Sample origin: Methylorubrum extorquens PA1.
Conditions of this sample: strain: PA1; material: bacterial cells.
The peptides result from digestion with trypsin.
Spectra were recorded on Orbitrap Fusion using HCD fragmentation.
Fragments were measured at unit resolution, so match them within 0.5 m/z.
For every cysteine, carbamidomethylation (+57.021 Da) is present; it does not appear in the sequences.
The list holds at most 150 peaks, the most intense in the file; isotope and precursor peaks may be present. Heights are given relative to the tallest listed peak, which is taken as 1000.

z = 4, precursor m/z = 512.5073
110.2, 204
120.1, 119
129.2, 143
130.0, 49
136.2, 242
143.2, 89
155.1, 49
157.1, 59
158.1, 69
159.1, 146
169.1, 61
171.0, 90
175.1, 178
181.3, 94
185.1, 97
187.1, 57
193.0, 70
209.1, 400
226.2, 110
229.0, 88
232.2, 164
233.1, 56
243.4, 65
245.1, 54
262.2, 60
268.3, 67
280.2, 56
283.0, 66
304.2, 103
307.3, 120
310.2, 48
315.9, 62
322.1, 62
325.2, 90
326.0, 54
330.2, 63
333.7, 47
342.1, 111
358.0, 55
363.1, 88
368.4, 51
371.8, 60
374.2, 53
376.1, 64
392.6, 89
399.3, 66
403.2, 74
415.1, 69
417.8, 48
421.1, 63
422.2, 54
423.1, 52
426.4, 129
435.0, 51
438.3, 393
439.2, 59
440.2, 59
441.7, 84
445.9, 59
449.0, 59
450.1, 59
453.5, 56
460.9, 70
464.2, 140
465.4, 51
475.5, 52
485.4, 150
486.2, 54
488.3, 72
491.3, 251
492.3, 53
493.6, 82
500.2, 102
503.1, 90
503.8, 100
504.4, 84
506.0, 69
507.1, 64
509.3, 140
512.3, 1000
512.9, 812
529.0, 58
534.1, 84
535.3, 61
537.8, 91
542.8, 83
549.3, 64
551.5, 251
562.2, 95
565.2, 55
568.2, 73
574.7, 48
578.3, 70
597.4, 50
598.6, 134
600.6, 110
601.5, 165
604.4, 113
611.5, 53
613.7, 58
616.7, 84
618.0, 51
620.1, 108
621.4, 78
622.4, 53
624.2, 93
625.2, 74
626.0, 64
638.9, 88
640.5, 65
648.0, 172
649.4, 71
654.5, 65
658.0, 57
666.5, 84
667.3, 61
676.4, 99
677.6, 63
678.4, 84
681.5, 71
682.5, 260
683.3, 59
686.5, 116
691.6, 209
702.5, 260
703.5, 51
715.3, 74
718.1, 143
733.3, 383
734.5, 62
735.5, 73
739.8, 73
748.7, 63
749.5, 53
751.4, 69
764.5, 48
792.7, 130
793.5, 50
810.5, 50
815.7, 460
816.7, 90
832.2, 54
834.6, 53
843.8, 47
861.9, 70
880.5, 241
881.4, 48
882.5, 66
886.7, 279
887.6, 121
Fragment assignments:
110.2  immonium H
120.1  immonium F
136.2  immonium Y
175.1  y1
226.2  b2
232.2  y2
307.3  b3-H2O
325.2  b3
438.3  b4
439.2  b4 isotope
464.2  y4
509.3  y9++
537.8  y10++
551.5  b5
648.0  y12++
658.0  b12++
666.5  b6
676.4  y6
686.5  b13++
691.6  y13++
733.3  y7
734.5  y7 isotope
810.5  b8
880.5  y8
881.4  y8 isotope
Suggested sequence: KPVLIDSGYGHFGPDTMGR, 99%
Monoisotopic mass: 2045.9993 Da; Error: +0.4 ppm; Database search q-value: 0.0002; Neutral mass: 2046.000 Da